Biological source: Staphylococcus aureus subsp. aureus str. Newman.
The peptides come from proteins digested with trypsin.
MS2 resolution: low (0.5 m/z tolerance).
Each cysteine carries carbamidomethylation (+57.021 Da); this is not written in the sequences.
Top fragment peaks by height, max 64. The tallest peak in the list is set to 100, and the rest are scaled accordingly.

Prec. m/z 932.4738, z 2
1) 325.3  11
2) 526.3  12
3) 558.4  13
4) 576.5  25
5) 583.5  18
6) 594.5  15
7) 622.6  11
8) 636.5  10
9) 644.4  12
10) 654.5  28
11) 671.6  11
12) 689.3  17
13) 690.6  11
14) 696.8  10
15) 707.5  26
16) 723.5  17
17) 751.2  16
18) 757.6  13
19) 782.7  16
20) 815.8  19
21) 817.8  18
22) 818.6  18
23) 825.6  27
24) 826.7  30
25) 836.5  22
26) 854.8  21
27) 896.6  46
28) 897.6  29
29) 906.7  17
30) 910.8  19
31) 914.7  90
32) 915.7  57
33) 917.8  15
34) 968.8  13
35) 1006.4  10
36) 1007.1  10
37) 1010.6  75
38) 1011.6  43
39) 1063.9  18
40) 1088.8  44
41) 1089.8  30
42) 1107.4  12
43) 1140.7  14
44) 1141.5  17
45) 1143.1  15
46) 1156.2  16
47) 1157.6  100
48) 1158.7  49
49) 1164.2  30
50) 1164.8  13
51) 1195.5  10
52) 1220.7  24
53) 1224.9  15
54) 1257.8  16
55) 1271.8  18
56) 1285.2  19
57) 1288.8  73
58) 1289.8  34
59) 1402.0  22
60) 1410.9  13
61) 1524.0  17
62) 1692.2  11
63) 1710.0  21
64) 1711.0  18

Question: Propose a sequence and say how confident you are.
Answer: ITTFLMFNNQAEEAVK(+8.01) (prob. 99%)

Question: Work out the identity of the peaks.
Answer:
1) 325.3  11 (y3)
2) 526.3  12 (none)
3) 558.4  13 (b5-H2O)
4) 576.5  25 (b5)
5) 583.5  18 (y5)
6) 594.5  15 (none)
7) 622.6  11 (none)
8) 636.5  10 (y6-H2O)
9) 644.4  12 (none)
10) 654.5  28 (y6)
11) 671.6  11 (none)
12) 689.3  17 (none)
13) 690.6  11 (none)
14) 696.8  10 (none)
15) 707.5  26 (b6)
16) 723.5  17 (none)
17) 751.2  16 (none)
18) 757.6  13 (none)
19) 782.7  16 (y7)
20) 815.8  19 (none)
21) 817.8  18 (none)
22) 818.6  18 (none)
23) 825.6  27 (y14++)
24) 826.7  30 (none)
25) 836.5  22 (b7-H2O)
26) 854.8  21 (none)
27) 896.6  46 (y8)
28) 897.6  29 (y8 isotope)
29) 906.7  17 (none)
30) 910.8  19 (none)
31) 914.7  90 (none)
32) 915.7  57 (none)
33) 917.8  15 (none)
34) 968.8  13 (none)
35) 1006.4  10 (none)
36) 1007.1  10 (none)
37) 1010.6  75 (y9)
38) 1011.6  43 (y9 isotope)
39) 1063.9  18 (none)
40) 1088.8  44 (none)
41) 1089.8  30 (none)
42) 1107.4  12 (none)
43) 1140.7  14 (y10-NH3)
44) 1141.5  17 (none)
45) 1143.1  15 (none)
46) 1156.2  16 (none)
47) 1157.6  100 (y10)
48) 1158.7  49 (y10 isotope)
49) 1164.2  30 (none)
50) 1164.8  13 (none)
51) 1195.5  10 (none)
52) 1220.7  24 (none)
53) 1224.9  15 (none)
54) 1257.8  16 (none)
55) 1271.8  18 (none)
56) 1285.2  19 (none)
57) 1288.8  73 (y11)
58) 1289.8  34 (y11 isotope)
59) 1402.0  22 (y12)
60) 1410.9  13 (b12)
61) 1524.0  17 (none)
62) 1692.2  11 (none)
63) 1710.0  21 (b15)
64) 1711.0  18 (b15 isotope)

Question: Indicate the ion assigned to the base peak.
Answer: That peak, m/z 1157.6, is y10: the last 10 residues (FNNQAEEAVK), charge 1+.

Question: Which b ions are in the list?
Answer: b5, b6, b12 and b15.

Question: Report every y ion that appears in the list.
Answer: y3, y5, y6, y7, y8, y9, y10, y11, y12 and y14.